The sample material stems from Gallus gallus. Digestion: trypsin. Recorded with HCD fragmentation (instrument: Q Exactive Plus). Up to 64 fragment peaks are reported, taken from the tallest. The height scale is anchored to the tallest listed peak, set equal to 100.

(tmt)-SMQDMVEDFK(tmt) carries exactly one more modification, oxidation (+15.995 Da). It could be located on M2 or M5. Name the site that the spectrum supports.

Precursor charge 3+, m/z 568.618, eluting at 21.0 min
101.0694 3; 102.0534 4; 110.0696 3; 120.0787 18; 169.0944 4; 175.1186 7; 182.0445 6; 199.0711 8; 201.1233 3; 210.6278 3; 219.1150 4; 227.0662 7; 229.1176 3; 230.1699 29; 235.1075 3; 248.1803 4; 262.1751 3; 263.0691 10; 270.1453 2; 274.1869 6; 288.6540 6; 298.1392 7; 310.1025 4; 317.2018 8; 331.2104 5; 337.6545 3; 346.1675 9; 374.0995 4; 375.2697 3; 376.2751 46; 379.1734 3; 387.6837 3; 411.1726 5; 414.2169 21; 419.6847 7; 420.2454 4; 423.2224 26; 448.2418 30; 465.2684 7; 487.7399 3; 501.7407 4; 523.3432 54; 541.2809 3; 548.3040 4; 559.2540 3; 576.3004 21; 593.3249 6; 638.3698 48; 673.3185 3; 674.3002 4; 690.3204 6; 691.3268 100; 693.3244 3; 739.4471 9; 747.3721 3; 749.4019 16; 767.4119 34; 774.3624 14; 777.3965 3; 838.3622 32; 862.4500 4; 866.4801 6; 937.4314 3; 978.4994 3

The modification must be on M5, not on M2, to fit b2 at 448.2418, b3 at 576.3004 and b4 at 691.3268. The site turns out to be M5: (tmt)-SMQDM(ox)VEDFK(tmt).

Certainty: very strong
Identified fragments: [(101.0694, "imm. Q"), (102.0534, "imm. E"), (120.0787, "imm. F"), (201.1233, "internal VE-CO"), (229.1176, "internal VE"), (230.1699, "intact tag"), (262.1751, "y2 2+"), (263.0691, "internal DM(ox)"), (317.2018, "b1"), (376.2751, "y1"), (420.2454, "a2"), (448.2418, "b2"), (523.3432, "y2"), (548.3040, "a3"), (576.3004, "b3"), (638.3698, "y3"), (673.3185, "b4-H2O"), (674.3002, "b4-NH3"), (691.3268, "b4"), (749.4019, "y4-H2O"), (767.4119, "y4"), (774.3624, "b5-CH4SO"), (838.3622, "b5"), (866.4801, "y5"), (937.4314, "b6")]